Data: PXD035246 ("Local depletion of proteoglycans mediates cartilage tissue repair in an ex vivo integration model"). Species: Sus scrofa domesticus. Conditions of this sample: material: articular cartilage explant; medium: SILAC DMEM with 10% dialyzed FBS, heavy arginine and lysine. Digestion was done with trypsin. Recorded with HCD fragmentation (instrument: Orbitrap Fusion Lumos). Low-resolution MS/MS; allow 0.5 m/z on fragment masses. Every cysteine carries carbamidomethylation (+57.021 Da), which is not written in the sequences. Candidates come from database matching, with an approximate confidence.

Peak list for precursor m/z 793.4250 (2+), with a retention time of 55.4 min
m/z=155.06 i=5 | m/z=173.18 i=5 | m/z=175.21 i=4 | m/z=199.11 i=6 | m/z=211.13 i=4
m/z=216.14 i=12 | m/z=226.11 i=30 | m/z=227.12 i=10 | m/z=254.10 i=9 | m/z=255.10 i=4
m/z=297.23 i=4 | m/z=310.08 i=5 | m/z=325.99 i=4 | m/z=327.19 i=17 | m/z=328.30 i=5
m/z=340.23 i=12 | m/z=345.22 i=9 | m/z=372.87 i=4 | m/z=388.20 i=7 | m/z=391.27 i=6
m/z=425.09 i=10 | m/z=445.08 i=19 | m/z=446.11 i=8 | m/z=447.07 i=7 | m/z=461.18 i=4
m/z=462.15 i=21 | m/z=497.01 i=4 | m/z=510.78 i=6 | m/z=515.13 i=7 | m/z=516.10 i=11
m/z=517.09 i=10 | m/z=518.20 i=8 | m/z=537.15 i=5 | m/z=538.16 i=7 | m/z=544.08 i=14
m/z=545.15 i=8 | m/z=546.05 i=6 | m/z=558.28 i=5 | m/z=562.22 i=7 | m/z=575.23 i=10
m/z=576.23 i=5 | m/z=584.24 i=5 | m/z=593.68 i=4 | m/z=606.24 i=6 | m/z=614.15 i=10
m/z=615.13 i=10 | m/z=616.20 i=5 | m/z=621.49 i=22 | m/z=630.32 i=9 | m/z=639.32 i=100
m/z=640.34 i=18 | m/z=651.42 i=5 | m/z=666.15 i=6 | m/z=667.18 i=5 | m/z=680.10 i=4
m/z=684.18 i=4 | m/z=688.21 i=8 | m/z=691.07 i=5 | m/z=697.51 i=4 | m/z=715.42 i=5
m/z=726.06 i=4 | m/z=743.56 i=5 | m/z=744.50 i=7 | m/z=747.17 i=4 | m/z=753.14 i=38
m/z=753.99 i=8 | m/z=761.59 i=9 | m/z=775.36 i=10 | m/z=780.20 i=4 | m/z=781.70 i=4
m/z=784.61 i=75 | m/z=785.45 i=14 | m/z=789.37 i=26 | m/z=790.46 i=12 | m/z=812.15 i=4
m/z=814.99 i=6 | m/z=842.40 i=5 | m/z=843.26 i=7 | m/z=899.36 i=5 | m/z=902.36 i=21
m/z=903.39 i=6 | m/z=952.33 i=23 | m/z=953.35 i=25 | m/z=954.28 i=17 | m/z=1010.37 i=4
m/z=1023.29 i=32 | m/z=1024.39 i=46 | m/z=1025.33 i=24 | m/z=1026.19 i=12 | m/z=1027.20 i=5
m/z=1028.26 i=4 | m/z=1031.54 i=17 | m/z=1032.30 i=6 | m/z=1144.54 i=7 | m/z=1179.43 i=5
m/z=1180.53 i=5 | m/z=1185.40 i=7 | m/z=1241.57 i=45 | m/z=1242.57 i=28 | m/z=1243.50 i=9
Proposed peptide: QSEPLEITLLASER
Estimated probability: 99%
Mods: none; Formula: C68H116N18O25; Share of listed intensity explained: 35%; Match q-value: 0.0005; Order taken from the database: Q1-S2, S12-E13
Identified fragments: y1 = 175.21 | b2-NH3 = 199.11 | b2 = 216.14 | b3-H2O = 327.19 | b3 = 345.22 | y3 = 391.27 | b4-NH3 = 425.09 | y4-NH3 = 445.08 | y4-NH3 isotope = 446.11 | y4 = 462.15 | b5-H2O = 537.15 | b5-NH3 = 538.16 | y5-NH3 = 558.28 | y5 = 575.23 | y11(2+) = 621.49 | b6-H2O = 666.15 | b6 = 684.18 | y6 = 688.21 | precursor-H2O(2+) = 784.61 | y7 = 789.37 | y7 isotope = 790.46 | y8 = 902.36 | y8 isotope = 903.39 | y9 = 1031.54 | y10 = 1144.54 | y11 = 1241.57 | y11 isotope = 1242.57